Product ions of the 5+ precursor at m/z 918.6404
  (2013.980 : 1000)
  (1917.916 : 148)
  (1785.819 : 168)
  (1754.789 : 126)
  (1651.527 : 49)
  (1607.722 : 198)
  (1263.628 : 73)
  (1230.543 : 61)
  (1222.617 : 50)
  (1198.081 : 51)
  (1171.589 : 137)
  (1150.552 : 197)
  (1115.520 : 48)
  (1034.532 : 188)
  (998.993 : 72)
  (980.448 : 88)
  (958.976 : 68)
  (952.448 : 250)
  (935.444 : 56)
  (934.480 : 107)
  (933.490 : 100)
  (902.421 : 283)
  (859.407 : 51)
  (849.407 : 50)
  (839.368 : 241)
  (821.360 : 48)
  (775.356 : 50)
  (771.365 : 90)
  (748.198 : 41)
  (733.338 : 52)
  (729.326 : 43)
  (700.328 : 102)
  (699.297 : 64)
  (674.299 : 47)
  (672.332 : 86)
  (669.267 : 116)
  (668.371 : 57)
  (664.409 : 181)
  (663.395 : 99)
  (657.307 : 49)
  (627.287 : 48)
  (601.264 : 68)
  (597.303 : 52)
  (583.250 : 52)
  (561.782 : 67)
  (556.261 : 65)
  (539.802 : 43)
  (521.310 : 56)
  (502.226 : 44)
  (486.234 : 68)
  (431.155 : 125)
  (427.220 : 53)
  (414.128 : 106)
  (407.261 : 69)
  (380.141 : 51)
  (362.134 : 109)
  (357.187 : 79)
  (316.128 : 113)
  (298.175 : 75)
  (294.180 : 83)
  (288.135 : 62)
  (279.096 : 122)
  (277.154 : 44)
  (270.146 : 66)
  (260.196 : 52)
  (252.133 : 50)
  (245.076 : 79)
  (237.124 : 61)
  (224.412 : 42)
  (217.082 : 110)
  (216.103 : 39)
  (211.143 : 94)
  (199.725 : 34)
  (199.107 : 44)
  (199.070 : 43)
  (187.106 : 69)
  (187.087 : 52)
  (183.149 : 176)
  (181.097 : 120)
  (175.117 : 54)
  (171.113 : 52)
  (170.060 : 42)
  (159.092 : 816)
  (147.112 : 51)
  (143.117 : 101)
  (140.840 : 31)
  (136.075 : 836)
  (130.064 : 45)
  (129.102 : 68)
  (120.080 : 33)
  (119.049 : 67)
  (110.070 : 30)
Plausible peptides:
* GLWEDVAPTLPDGHFDGILYDTYPLSEETWHTHQFNFIK - 0.90
Modified residues: none; Molecular formula: C215H298N50O63; Theoretical neutral mass: 4588.1652 Da; Error: +0.1 ppm; Bonds covered: 17 of 38; Order not shown by the fragments: G1-L2, P8-Y23, S26-W30, H33-Q34
Ions assigned: 147.112: y1 +K; 260.196: y2 +I; 407.261: y3 +F; 521.310: y4 +N; 668.371: y5 +F; 933.490: y7 +HQ; 1034.532: y8 +T; 1171.589: y9 +H; 902.421: y14^2; 958.976: y15^2 +L; 2013.980: y16 +P; 171.113: b2 +GL; 357.187: b3 +W; 486.234: b4 +E; 601.264: b5 +D; 700.328: b6 +V; 771.365: b7 +A; 129.102: y1-18; 1785.819: y14-18; 998.993: y16-17^2; 583.250: b5-18; 1198.081: b22-18^2; 1607.722: b29-18^2; 143.117: a2; 672.332: a6; 181.097: internal PT-18; 183.149: internal LP-28; 199.070: internal DT-18; 199.107: internal PT; 211.143: internal LP; 217.082: internal DT; 245.076: internal ED; 252.133: internal APT-18; 270.146: internal APT; 277.154: internal LY; 279.096: internal YD; 288.135: internal TW; 298.175: internal PLS; 316.128: internal WE; 427.220: internal TLPD; 431.155: internal WED; 556.261: internal PLSEE; 657.307: internal PLSEET; 110.070: imm(H); 120.080: imm(F); 136.075: imm(Y); 159.092: imm(W)

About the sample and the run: Proteins were digested with trypsin. Run on Orbitrap Fusion Lumos.